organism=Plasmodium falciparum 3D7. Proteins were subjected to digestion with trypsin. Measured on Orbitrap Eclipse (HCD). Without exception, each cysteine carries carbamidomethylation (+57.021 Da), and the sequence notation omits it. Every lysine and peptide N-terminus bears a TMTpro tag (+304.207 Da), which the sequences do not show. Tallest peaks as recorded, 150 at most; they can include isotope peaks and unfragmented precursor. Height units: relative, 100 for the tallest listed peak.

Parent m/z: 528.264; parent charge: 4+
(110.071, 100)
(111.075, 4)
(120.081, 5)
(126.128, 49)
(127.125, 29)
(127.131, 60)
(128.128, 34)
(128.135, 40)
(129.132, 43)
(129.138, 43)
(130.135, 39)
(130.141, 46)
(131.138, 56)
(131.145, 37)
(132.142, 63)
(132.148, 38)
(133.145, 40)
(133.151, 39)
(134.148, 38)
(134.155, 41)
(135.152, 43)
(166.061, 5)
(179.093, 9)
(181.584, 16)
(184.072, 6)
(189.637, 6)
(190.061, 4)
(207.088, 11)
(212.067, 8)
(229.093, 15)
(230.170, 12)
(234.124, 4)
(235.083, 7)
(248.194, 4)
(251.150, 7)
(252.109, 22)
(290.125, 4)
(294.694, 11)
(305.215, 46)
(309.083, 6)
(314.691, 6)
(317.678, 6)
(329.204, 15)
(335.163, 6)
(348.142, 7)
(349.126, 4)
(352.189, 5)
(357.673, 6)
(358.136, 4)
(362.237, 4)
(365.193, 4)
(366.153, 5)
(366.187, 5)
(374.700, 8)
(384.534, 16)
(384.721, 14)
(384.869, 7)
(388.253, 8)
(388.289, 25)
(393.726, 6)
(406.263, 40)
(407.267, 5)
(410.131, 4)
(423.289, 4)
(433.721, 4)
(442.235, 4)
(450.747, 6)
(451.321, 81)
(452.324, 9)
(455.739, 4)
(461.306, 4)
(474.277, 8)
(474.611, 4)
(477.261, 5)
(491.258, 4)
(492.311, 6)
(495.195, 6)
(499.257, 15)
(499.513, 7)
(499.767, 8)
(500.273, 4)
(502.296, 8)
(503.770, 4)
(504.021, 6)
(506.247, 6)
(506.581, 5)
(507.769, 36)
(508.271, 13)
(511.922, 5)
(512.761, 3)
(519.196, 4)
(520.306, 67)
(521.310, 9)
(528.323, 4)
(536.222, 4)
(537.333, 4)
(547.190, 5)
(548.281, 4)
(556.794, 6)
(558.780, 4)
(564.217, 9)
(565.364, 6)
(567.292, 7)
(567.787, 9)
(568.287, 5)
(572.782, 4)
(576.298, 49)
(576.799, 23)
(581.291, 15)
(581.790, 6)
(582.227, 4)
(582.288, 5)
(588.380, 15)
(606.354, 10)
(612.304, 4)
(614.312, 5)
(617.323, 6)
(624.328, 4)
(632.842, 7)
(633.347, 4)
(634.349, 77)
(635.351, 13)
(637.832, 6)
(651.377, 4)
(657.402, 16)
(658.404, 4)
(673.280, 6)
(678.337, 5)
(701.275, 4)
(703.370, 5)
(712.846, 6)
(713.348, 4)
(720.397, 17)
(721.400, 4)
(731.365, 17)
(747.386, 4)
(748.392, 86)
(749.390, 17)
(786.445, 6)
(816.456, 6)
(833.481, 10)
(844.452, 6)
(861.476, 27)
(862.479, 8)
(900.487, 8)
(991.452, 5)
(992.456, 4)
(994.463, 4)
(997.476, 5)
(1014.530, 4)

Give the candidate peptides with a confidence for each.
TNNNIHNNES(ph)HK 0.99

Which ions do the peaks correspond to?
ion	m/z
H immonium	110.071
H immonium M+1	111.075
reporter ion	126.128
reporter ion	127.125
reporter ion	127.131
reporter ion	128.128
reporter ion	128.135
reporter ion	129.132
reporter ion	129.138
reporter ion	130.135
reporter ion	130.141
reporter ion	131.138
reporter ion	131.145
reporter ion	132.142
reporter ion	132.148
reporter ion	133.145
reporter ion	133.151
reporter ion	134.148
reporter ion	134.155
reporter ion	135.152
int NN	229.093
int IH	251.150
int HN	252.109
y2++	294.694
whole tag	305.215
y3-H3PO4++	329.204
int NNE	358.136
int NIH	365.193
int HNN	366.153
y4-H3PO4++	393.726
b1	406.263
b1 M+1	407.267
y5-H3PO4++	450.747
y1	451.321
y1 M+1	452.324
b6-NH3++	491.258
a2	492.311
int HNNE	495.195
b6++	499.767
b6++ M+1	500.273
b2-H2O	502.296
prec-H3PO4++++	503.770
prec-H3PO4++++ M+1	504.021
y6-H3PO4++	507.769
y6-H3PO4++ M+1	508.271
b2	520.306
b2 M+1	521.310
b7-NH3++	548.281
b7++	556.794
y7-H3PO4++	576.298
y7-H3PO4++ M+1	576.799
y2	588.380
a3	606.354
b3-NH3	617.323
y8-H3PO4++	632.842
y8-H3PO4++ M+1	633.347
b3	634.349
b3 M+1	635.351
y3-H3PO4	657.402
y3-H3PO4 M+1	658.404
b9++	678.337
b10-H3PO4++	712.846
b10-H3PO4++ M+1	713.348
a4	720.397
a4 M+1	721.400
b4-NH3	731.365
b4	748.392
b4 M+1	749.390
y4-H3PO4	786.445
a5	833.481
b5-NH3	844.452
b5	861.476
b5 M+1	862.479
y5-H3PO4	900.487
y6-H3PO4	1014.530

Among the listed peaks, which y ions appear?
y1 and y2.

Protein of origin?
GYF domain-containing protein (PF3D7_0604500, C6KSP3), residues 1168 to 1179.

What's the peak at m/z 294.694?
The annotation at m/z 294.694 is y2++, which stands for the last 2 residues (HK), charge 2+.